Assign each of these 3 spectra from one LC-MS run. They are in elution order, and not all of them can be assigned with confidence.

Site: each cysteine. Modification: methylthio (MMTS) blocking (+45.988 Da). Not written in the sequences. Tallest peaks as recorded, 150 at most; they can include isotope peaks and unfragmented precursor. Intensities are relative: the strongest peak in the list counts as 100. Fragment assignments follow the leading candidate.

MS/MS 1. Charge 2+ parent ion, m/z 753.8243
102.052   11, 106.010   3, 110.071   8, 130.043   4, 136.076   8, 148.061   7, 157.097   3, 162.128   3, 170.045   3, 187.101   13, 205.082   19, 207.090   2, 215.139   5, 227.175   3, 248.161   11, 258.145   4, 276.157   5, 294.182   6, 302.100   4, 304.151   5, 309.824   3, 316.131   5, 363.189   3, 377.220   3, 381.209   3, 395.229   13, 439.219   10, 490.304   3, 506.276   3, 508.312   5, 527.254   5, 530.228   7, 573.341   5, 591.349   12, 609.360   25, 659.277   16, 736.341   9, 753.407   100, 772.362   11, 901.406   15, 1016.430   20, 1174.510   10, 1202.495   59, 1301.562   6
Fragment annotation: 148.061: y1, 205.082: y2, 304.151: y3, 530.228: b5, 659.277: b6, 772.362: b7, 901.406: b8, 1016.430: b9, 1202.495: b11, 1301.562: b12, 157.097: internal VG, 302.100: internal EDG
Putative peptide: RSGNDELEDGEVGE via the M+1 peak
Assignment confidence: 0.99
Other contenders: nothing close
PTMs: none
Formula: C58H92N18O29
Backbone bonds with an ion: 8 of 13
Residues whose order the peaks leave open: R1-D5, G10-E11

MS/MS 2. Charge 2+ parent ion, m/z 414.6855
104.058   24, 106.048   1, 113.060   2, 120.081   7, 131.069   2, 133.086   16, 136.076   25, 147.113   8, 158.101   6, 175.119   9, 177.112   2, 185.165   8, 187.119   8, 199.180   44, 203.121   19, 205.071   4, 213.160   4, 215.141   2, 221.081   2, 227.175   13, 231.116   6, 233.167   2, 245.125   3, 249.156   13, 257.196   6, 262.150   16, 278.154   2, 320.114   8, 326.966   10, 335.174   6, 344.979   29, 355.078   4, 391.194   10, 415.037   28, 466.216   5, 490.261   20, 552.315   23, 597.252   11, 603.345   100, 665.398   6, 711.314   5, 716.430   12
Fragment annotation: 147.113: y1, 278.154: y2, 335.174: y3, 466.216: y4, 597.252: y5, 231.116: b2, 203.121: a2
Putative peptide: MVMMGMK via the M+1 peak
Assignment confidence: 0.90
Other contenders: nothing close
PTMs: none
Formula: C33H62N8O8S4
Backbone bonds with an ion: 5 of 6
Residues whose order the peaks leave open: M1-V2

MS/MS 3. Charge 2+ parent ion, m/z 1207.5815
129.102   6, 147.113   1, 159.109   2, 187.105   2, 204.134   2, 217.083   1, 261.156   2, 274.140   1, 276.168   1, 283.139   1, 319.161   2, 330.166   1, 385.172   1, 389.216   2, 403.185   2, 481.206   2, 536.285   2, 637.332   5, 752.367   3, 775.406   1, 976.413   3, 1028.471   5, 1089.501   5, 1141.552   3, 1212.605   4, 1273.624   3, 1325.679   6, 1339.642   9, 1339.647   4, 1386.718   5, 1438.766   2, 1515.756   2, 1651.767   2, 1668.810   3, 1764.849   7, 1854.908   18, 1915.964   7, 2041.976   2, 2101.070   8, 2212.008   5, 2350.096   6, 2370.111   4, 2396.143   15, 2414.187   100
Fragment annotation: 147.113: y1, 261.156: y2, 389.216: y3, 536.285: y4, 637.332: y5, 752.367: y6, 1028.471: y8, 1141.552: y9, 1212.605: y10, 1325.679: y11, 1438.766: y12, 1915.964: y16, 2101.070: y18, 976.413: b9, 1089.501: b10, 1273.624: b12, 1386.718: b13, 1515.756: b14, 129.102: y1-18, 481.206: b5-18, 2414.187: parent
Putative peptide: TN(-17.03)DGKPENHILAIEFDTFQNK
Assignment confidence: 0.70
Other contenders: nothing close

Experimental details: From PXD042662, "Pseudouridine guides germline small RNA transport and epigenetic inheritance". Organism of origin: Arabidopsis thaliana. The study asks whether pseudouridine marks inherited germline small RNAs in Arabidopsis and mouse. This proteomics part immunoprecipitates GFP-tagged NHP2, a cofactor of the pseudouridine synthase DKC1, from Arabidopsis plants and compares it with control immunoprecipitations from wild-type Col-0 plants to find interacting proteins such as Argonautes. Anti-GFP magnetic bead co-IP from GFP-NHP2 or Col-0 tissue; in-solution trypsin digestion (TCEP, MMTS); Evosep One 88 min gradient on C18 column; Orbitrap Exploris 480, positive mode DDA, HCD. Sample details: extract: anti-GFP immunoprecipitation. The proteins underwent trypsin digestion. The instrument used was Orbitrap Exploris 480.